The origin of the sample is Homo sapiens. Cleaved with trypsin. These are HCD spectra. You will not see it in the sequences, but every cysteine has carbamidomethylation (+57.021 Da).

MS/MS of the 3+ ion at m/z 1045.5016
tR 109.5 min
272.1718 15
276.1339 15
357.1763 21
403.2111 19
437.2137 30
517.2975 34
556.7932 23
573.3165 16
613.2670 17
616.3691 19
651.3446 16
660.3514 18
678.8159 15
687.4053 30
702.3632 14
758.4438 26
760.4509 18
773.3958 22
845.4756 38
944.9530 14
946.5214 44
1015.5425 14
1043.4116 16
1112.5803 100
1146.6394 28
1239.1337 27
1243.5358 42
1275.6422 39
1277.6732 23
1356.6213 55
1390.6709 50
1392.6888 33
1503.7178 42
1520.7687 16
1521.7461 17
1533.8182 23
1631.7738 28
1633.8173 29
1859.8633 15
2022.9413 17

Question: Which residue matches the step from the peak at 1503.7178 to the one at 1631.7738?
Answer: For a gap of 128.0560, the match is glutamine (Q), with residue mass 128.0586.

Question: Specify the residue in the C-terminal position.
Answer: Arginine, symbol R.

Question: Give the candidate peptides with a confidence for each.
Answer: [Gln->pyro-Glu]-QRDSEMGQQSLLFQIDYPEIAEGIMPR [99%]

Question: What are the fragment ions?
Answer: 272.1718 = y2+; 403.2111 = y3+; 573.3165 = y5+; 702.3632 = y6+; 773.3958 = y7+; 1015.5425 = y9+; 1112.5803 = y10+; 556.7932 = y10++; 1275.6422 = y11+; 1390.6709 = y12+; 1043.4116 = b9+; 1243.5358 = b11+; 1356.6213 = b12+; 678.8159 = b12++; 1503.7178 = b13+; 1631.7738 = b14+; 1859.8633 = b16+; 2022.9413 = b17+; 613.2670 = b11-H2O++; 276.1339 = FQ internal; 357.1763 = QID internal

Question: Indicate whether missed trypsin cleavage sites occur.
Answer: 1 missed: after R2.

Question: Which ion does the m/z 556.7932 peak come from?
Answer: m/z 556.7932 is assigned as y10++, that is, the last 10 residues (PEIAEGIMPR), charge 2+.

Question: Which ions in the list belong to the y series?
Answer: y2, y3, y5, y6, y7, y9, y10, y11 and y12.